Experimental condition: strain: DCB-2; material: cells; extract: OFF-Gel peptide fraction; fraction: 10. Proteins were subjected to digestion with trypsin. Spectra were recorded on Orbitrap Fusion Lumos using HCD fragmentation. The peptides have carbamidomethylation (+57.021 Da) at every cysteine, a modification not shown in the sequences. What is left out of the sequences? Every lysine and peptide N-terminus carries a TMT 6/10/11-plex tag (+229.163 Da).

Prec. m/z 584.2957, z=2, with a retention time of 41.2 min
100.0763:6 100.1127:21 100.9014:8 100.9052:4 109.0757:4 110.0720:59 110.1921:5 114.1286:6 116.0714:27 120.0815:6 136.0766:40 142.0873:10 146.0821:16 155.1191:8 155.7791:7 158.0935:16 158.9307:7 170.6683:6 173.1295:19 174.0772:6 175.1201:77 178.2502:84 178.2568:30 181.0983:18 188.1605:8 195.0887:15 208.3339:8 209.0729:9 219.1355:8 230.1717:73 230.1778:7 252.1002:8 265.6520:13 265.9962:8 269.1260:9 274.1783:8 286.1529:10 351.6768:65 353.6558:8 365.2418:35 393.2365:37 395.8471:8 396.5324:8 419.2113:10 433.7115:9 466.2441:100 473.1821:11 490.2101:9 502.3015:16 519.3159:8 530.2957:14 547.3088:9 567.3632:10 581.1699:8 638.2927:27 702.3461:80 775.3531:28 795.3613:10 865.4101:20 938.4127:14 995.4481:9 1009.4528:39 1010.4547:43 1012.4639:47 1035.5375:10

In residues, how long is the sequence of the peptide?
It has 7 residues.

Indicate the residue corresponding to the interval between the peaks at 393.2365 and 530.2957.
It works out to 137.0592, which fits histidine (H) (residue mass 137.0589).

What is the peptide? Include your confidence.
* YHGDYQR (strong, 90%)

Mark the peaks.
y1 at 175.1201, y3 at 466.2441, y5 at 638.2927, y6 at 775.3531, b1 at 393.2365, b2 at 530.2957, b4 at 702.3461, b4(2+) at 351.6768, b5 at 865.4101, y1-NH3 at 158.0935, y2-NH3 at 286.1529, a1 at 365.2418, a2 at 502.3015, int. HG at 195.0887, int. HGDY at 473.1821, H immonium at 110.0720, Y immonium at 136.0766, intact tag at 230.1717

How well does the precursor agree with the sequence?
Calculation gives m/z 584.2909, hence an error of +8.3 ppm.